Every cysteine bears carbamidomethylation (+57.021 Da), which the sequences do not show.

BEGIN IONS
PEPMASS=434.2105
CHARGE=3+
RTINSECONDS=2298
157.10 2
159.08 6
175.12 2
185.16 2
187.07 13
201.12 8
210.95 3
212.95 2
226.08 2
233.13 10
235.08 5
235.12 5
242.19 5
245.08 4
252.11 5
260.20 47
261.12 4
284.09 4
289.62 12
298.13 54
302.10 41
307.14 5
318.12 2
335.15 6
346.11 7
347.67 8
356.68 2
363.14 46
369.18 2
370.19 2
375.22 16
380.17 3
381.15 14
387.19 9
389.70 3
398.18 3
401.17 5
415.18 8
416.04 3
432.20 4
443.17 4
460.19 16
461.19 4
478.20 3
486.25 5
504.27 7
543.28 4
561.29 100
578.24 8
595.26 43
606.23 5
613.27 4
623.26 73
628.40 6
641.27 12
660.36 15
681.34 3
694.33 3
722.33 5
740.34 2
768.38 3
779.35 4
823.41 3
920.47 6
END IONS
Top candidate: ENHPYVGEDIK
Confidence in the match: almost certain, 99%
Calculated mass: 1299.6095 Da | Error: +0.1 ppm | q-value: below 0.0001 | From protein: Probable S-adenosylmethionine synthase (mat, O67275) | Measured neutral mass: 1299.610 Da
Identified fragments:
ion	m/z
y(2)+	260.20
y(3)+	375.22
y(4)+	504.27
y(5)+	561.29
y(6)+	660.36
y(7)+	823.41
y(8)+	920.47
b(3)+	381.15
b(4)+	478.20
b(5)+	641.27
b(6)+	740.34
y(2)-H2O+	242.19
y(4)-H2O+	486.25
y(5)-H2O+	543.28
b(2)-H2O+	226.08
b(3)-H2O+	363.14
b(4)-H2O+	460.19
b(5)-H2O+	623.26
b(6)-H2O+	722.33
b(7)-H2O+	779.35
a(5)+	613.27
int. VG	157.10
int. GE-CO	159.08
int. GE	187.07
int. PY-CO	233.13
int. HP	235.12
int. ED	245.08
int. NH	252.11
int. PY	261.12
int. GED-H2O	284.09
int. GED	302.10
int. HPY	398.18
int. VGED	401.17

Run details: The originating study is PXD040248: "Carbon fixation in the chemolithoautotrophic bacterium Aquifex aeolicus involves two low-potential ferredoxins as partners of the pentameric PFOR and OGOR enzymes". Material from Aquifex aeolicus was analysed. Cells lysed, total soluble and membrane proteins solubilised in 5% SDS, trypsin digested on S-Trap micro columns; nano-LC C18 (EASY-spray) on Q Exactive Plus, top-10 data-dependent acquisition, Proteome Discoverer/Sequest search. Experimental condition: strain: VF5; material: cells; medium: SME mineral medium with thiosulfate under H2/CO2; time: late exponential phase; extract: total protein extract (5% SDS), S-Trap digestion. The protease here was trypsin. Peptide fragmentation: HCD.